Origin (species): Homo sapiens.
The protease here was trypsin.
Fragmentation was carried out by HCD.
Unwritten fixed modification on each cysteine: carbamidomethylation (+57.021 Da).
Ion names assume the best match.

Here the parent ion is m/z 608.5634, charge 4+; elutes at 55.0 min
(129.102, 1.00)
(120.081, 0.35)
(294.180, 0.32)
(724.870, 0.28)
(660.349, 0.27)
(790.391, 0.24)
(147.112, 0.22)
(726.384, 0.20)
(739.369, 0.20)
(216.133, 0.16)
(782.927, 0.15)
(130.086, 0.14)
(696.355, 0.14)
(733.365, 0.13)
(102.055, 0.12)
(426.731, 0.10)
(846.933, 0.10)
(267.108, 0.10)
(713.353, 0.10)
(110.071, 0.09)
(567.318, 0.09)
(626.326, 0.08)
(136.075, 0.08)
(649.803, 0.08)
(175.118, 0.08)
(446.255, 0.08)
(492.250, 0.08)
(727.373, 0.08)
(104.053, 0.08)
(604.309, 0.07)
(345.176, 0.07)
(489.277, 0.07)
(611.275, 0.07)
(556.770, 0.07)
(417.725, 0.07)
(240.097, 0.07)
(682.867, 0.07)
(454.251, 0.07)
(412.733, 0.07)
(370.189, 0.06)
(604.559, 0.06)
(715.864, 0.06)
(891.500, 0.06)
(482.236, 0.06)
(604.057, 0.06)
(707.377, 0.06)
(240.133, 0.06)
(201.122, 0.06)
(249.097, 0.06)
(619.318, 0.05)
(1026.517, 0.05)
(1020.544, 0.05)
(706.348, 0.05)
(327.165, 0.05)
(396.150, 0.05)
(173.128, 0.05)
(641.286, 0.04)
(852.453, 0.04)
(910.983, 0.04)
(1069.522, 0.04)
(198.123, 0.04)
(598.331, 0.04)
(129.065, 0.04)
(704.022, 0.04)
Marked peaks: y(1) +K = 147.112; y(2) +F = 294.180; y(5) +RQE = 707.377; y(7) +AL = 891.500; y(7)++ = 446.255; y(8) +E = 1020.544; y(9)++ +L = 567.318; y(11)++ +GE = 660.349; y(12)++ +E = 724.870; y(13)++ +M = 790.391; y(14)++ +L = 846.933; y(15)++ +K = 910.983; y(17)+++ +HE = 696.355; b(2) +SK = 216.133; b(3) +E = 345.176; b(4) +H = 482.236; b(5) +E = 611.275; b(6) +K = 739.369; b(6)++ = 370.189; b(7) +L = 852.453; b(7)++ = 426.731; b(8)++ +M = 492.250; b(9)++ +E = 556.770; b(11)++ +GE = 649.803; b(12)++ +L = 706.348; b(18)++ = 1069.522; b(18)+++ = 713.353; y(1)-H2O = 129.102; y(1)-NH3 = 130.086; y(12)-H2O++ = 715.864; b(2)-H2O = 198.123; b(3)-H2O = 327.165; b(7)-H2O++ = 417.725; b(11)-NH3++ = 641.286; parent-H2O++++ = 604.057; parent-NH3++++ = 604.309; internal EH-H2O = 249.097; internal EH = 267.108; internal EHE = 396.150; immonium E = 102.055; immonium M = 104.053; immonium H = 110.071; immonium F = 120.081; parent-NH3++++ isotope = 604.559
Shortlist:
#1 SKEHEKLMEGELEALRQEFK	high
Elemental formula: C105H171N29O35S
Precursor mass error: +1.3 ppm
Backbone bonds with an ion: 14 of 19
Protein match: Polyamine-modulated factor 1-binding protein 1 (PMFBP1, Q8TBY8)
Species: Homo sapiens
Measured neutral mass: 2430.224 Da